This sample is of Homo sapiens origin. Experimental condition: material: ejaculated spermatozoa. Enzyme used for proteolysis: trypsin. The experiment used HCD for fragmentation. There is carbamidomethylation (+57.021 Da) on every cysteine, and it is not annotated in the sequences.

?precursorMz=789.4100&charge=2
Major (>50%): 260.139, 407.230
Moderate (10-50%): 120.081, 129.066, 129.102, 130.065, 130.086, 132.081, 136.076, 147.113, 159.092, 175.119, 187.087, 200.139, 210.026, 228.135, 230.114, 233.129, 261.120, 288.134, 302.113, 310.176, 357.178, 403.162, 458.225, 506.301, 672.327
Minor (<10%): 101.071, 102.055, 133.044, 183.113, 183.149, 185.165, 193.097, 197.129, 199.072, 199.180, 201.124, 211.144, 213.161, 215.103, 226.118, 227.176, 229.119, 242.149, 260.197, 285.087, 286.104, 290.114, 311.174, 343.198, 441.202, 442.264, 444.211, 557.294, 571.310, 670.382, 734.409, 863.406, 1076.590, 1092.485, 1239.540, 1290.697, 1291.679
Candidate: TWDVTQLDIVPYK [90%]
Modifications: none; Theoretical neutral mass: 1576.8137 Da; Share of listed intensity explained: 62%; Cleavages seen: 8 of 12; From protein: Dynein axonemal heavy chain 2 (DNAH2, Q9P225); Residues: 1374-1386; Protein's organism: Homo sapiens; Stretches of unproven order: T1-W2, T5-L7, D8-I9
Peak assignments: 147.113 y(1); 310.176 y(2); 407.230 y(3); 506.301 y(4); 734.409 y(6); 1076.590 y(9); 1290.697 y(11); 288.134 b(2); 403.162 b(3); 129.102 y(1)-H2O; 130.086 y(1)-NH3; 260.139 a(2); 183.113 internal VT-H2O; 185.165 internal IV-CO; 197.129 internal VP; 201.124 internal VT; 213.161 internal IV; 215.103 internal DV; 229.119 internal LD; 230.114 internal TQ; 242.149 internal QL; 302.113 internal WD; 343.198 internal TQL; 357.178 internal QLD; 442.264 internal VTQL; 444.211 internal DVTQ; 458.225 internal TQLD; 101.071 Q immonium; 136.076 Y immonium; 159.092 W immonium